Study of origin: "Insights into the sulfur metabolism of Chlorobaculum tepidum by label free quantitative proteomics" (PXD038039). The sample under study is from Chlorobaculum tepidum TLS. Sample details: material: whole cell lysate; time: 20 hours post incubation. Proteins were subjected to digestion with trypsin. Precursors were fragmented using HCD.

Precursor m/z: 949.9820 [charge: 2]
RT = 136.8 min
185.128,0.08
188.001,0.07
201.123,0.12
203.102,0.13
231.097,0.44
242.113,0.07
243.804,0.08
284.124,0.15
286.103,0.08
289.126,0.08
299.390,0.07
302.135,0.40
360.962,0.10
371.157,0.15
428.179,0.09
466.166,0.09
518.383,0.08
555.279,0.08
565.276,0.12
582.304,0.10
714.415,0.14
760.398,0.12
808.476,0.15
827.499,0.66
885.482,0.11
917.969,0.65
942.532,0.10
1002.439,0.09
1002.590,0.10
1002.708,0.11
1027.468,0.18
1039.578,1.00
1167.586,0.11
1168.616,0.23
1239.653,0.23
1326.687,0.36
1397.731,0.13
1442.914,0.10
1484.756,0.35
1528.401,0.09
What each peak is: 185.13 [int. AL]; 201.12 [int. LS]; 203.10 [a2]; 231.10 [b2]; 284.12 [b3-H2O]; 302.14 [b3]; 555.28 [b6-H2O]; 714.42 [y6]; 827.50 [y7]; 942.53 [y8]; 1039.58 [y9]; 1168.62 [y10]; 1239.65 [y11]; 1326.69 [y12]; 1397.73 [y13]; 1484.76 [y14]
Candidate: TEALSASAEPDLPTLLDR (90%)
PTMs: none
Elemental formula: C81H135N21O31
Intensity explained: 61%
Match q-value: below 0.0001
Protein: Phosphate-binding protein, putative (CT1106, Q8KDE6)
Location: 191-208
Taxon: Chlorobaculum tepidum
Neutral mass: 1897.949 Da